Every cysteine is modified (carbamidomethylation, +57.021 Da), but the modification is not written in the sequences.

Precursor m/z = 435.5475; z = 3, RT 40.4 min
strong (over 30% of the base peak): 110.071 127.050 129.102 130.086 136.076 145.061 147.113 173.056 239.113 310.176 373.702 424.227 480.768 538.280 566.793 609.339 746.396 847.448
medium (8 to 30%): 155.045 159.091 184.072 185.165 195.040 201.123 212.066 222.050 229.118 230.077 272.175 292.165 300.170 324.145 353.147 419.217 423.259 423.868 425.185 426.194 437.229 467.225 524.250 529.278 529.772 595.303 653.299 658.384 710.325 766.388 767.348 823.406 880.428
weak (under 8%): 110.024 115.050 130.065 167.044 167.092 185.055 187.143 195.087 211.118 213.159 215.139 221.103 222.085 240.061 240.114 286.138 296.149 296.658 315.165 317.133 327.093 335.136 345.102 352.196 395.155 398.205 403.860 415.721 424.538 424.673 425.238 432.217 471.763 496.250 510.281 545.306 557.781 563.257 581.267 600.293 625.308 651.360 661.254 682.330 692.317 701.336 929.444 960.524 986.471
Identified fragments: 147.11 -> y_1; 310.18 -> y_2; 423.26 -> y_3; 609.34 -> y_4; 746.40 -> y_5; 373.70 -> y_5 2+; 847.45 -> y_6; 424.23 -> y_6 2+; 960.52 -> y_7; 480.77 -> y_7 2+; 538.28 -> y_8 2+; 566.79 -> y_9 2+; 595.30 -> y_10 2+; 173.06 -> b_2; 230.08 -> b_3; 345.10 -> b_4; 129.10 -> y_1-H2O; 130.09 -> y_1-NH3; 292.17 -> y_2-H2O; 296.66 -> y_4-NH3 2+; 471.76 -> y_7-H2O 2+; 529.28 -> y_8-H2O 2+; 529.77 -> y_8-NH3 2+; 557.78 -> y_9-H2O 2+; 155.05 -> b_2-H2O; 212.07 -> b_3-H2O; 327.09 -> b_4-H2O; 145.06 -> a_2; 115.05 -> internal GG; 187.14 -> internal LT-CO; 201.12 -> internal DL-CO; 211.12 -> internal TH-CO; 215.14 -> internal LT; 221.10 -> internal TH-H2O; 229.12 -> internal DL; 239.11 -> internal TH; 272.18 -> internal WI-CO; 286.14 -> internal GDL; 296.15 -> internal HW-CO; 300.17 -> internal WI; 324.15 -> internal HW; 352.20 -> internal LTH; 437.23 -> internal HWI; 467.23 -> internal DLTH; 600.29 -> internal HWIY; 110.07 -> Imm-H; 136.08 -> Imm-Y; 159.09 -> Imm-W
Hits:
* DGGDLTHWIYK [firm, 99%]
Mass error: +0.7 ppm; Explained intensity: 74%; Cleavages seen: 10 of 10; Species: Homo sapiens; Residues the ladder does not order: none

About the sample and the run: Material from Homo sapiens was analysed. The technique used to fragment the peptides was HCD.